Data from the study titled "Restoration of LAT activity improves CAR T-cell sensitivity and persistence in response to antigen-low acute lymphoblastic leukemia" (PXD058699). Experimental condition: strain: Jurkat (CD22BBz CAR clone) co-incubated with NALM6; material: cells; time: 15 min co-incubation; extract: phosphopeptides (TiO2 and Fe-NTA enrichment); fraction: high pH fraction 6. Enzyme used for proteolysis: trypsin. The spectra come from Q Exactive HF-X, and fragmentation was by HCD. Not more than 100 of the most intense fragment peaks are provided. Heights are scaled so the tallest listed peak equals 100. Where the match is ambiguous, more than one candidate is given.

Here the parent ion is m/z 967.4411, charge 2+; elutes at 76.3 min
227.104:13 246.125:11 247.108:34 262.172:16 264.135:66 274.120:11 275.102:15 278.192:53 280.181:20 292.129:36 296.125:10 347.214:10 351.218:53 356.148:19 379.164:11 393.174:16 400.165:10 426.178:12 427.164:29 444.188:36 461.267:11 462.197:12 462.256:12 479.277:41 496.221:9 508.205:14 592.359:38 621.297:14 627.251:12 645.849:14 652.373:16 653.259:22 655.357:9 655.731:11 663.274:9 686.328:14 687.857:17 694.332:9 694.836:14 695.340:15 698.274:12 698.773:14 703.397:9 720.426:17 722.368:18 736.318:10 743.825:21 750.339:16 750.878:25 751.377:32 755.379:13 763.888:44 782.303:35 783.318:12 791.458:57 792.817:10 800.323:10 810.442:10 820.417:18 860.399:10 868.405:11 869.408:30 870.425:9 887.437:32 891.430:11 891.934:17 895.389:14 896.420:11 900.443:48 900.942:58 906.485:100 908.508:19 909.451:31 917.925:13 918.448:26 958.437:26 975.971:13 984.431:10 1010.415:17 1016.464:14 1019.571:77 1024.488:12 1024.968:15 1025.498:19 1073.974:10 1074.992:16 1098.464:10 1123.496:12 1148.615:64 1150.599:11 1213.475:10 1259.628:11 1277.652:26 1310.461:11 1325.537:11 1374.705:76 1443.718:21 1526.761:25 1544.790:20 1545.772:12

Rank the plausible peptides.
QYTS[Phospho]PEEIDAQLQAEK[Label:2H(4)] (prob. 99%)

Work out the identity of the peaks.
227.104 → PE internal
262.172 → y2-H2O
264.135 → a2
274.120 → b2-H2O
275.102 → b2-NH3
280.181 → y2
292.129 → b2
351.218 → y3
356.148 → PEE internal
393.174 → b3
461.267 → y4-H2O
462.197 → b4-H3PO4
479.277 → y4
592.359 → y5
687.857 → y12^2+
703.397 → y6-NH3
720.426 → y6
722.368 → y13-H3PO4^2+
791.458 → y7
906.485 → y8
918.448 → p-H3PO4^2+
958.437 → p-H2O^2+
1019.571 → y9
1148.615 → y10
1277.652 → y11
1374.705 → y12
1443.718 → y13-H3PO4
1544.790 → y14-H3PO4

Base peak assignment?
Identity of m/z 906.485: y8 - the last 8 residues (DAQLQAEK), charge 1+.

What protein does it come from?
28 kDa heat- and acid-stable phosphoprotein (PDAP1, Q13442), residues 16 to 31.